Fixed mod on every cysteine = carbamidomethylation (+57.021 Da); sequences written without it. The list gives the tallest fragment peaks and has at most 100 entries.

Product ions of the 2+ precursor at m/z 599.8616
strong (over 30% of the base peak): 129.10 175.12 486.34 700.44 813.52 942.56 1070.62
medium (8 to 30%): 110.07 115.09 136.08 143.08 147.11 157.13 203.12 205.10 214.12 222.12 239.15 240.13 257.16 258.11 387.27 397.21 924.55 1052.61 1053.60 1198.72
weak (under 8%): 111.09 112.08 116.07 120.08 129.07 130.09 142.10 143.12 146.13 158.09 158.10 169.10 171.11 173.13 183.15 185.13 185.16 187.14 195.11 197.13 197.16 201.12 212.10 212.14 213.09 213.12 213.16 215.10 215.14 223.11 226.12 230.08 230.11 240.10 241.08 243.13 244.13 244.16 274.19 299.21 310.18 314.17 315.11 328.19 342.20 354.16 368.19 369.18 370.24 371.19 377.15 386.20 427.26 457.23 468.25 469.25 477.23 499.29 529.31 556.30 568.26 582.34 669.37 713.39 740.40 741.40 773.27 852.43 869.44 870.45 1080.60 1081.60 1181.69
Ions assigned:
* 175.12 = y1 +R
* 274.19 = y2 +V
* 387.27 = y3 +I
* 486.34 = y4 +V
* 700.44 = y6 +VD
* 813.52 = y7 +L
* 942.56 = y8 +E
* 1070.62 = y9 +Q
* 257.16 = b2 +KQ
* 386.20 = b3 +E
* 499.29 = b4 +L
* 158.09 = y1-NH3
* 370.24 = y3-NH3
* 924.55 = y8-H2O
* 1052.61 = y9-H2O
* 1053.60 = y9-NH3
* 239.15 = b2-H2O
* 240.13 = b2-NH3
* 368.19 = b3-H2O
* 369.18 = b3-NH3
* 1198.72 = prec
* 185.16 = LV-CO internal
* 213.16 = LV internal
* 215.10 = VD internal
* 215.14 = EL-CO internal
* 230.11 = QE-CO internal
* 240.10 = QE-H2O internal
* 243.13 = EL internal
* 258.11 = QE internal
* 314.17 = VDV internal
* 328.19 = LVD internal
* 342.20 = ELV internal
* 371.19 = QEL internal
* 427.26 = LVDV internal
* 457.23 = ELVD internal
Assignment: KQELVDVIVR (prob. 0.99)
Modifications: none; Calculated monoisotopic mass: 1197.7081 Da; Mass error: +0.4 ppm; Explained intensity: 56%; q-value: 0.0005

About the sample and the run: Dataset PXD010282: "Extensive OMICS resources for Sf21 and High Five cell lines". The study covers Spodoptera frugiperda and Trichoplusia ni. Recorded for this sample: strain: Sf21; material: cells; extract: tryptic peptides, high pH reversed-phase prefractionated; method: MaxQuant Andromeda peak list, HCD FTMS. Digestion: trypsin. The software merged each recognised isotope cluster into one peak at charge 1.